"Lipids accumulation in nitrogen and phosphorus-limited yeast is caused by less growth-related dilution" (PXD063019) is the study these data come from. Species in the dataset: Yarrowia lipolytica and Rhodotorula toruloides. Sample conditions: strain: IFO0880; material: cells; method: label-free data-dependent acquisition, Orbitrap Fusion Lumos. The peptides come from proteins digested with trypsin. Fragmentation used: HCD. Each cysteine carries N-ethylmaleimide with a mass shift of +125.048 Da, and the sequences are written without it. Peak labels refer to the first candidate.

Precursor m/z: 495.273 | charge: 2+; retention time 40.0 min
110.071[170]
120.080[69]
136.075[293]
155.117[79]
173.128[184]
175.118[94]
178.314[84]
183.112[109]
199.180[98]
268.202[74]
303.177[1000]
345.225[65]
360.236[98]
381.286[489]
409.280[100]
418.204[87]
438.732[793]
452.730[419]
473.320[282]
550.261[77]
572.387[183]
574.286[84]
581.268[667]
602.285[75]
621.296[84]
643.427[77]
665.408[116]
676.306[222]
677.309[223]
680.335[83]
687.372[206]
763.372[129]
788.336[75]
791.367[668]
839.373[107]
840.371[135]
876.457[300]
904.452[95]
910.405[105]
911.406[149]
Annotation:
y2 303.177
y7++ 438.732
y4 581.268
a4 381.286
y7 876.457
Y immonium 136.075
b6 687.372
y6 763.372
internal-T[-18.0106]V 183.112
b4 409.280
a2 199.180
y1 175.118
y3 418.204
y5 680.335
internal-T[-18.0106]V-CO 155.117
Candidate: LIT[-18.0106]VYDQR [90%]
Modifications: dehydration on T3; Elemental formula: C45H72N12O13; Calculated mass: 988.5342 Da; Bonds covered: 7 of 7; Residues whose order the peaks leave open: none